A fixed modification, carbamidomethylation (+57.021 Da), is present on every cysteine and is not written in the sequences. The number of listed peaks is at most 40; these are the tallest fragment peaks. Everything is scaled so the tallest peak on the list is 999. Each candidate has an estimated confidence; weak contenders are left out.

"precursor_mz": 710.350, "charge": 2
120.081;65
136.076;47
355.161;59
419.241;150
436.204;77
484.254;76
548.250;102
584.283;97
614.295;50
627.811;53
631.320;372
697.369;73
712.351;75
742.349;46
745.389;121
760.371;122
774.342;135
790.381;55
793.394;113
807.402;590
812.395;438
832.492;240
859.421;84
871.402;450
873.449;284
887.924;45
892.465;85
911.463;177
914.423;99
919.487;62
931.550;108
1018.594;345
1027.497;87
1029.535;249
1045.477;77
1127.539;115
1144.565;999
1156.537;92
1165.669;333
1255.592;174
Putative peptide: no peptide assigned
Neutral mass: 1418.685 Da

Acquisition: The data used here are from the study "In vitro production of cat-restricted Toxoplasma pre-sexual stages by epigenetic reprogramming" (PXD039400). The study covers Homo sapiens and Toxoplasma gondii RH. Proteins were proteolysed with trypsin. For these measurements the instrument was Q Exactive HF.